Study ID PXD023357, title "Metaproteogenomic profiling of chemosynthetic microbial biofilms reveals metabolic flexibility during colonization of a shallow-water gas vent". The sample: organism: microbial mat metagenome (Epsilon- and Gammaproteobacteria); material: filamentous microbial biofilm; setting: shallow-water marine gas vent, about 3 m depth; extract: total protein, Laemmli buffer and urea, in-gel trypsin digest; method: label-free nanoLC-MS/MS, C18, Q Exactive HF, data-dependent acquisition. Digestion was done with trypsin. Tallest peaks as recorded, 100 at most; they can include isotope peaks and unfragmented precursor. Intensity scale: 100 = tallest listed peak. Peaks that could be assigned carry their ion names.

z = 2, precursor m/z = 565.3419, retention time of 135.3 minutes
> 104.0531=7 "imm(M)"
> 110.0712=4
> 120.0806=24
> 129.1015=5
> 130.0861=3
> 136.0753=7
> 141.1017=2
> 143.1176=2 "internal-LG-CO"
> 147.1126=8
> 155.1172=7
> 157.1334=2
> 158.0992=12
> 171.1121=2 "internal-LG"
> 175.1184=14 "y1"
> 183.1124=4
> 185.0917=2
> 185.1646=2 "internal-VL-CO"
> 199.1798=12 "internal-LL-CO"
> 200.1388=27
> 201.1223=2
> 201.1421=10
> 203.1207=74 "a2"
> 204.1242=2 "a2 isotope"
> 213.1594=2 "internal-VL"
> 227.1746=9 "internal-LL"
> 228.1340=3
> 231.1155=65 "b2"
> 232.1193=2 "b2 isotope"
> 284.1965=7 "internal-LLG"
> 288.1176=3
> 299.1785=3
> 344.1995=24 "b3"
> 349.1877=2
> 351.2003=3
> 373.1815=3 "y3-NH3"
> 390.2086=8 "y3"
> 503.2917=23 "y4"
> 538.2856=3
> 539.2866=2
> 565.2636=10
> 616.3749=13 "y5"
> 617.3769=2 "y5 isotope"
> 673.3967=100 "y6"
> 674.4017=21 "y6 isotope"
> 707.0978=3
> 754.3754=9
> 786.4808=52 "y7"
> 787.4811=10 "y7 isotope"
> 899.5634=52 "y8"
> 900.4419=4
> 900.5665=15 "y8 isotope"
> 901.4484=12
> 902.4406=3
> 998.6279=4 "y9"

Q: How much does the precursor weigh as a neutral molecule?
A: By the relation M = (m/z − 1.00728) × 2, M is 1128.669 Da.

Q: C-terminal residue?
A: Arginine, R.

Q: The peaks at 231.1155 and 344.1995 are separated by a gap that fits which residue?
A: The spacing of 113.0840 matches leucine or isoleucine (L/I), whose residue mass is 113.0841.

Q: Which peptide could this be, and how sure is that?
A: MVLLGIITNR, confident

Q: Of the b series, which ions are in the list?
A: b2 and b3.

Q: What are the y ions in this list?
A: y1, y3, y4, y5, y6, y7, y8 and y9.

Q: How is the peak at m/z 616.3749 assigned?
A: mz=616.3749; ion=y5; description=the last 5 residues (IITNR), charge 1+

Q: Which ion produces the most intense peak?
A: That's y6 at m/z 673.3967, in other words the last 6 residues (GIITNR), charge 1+.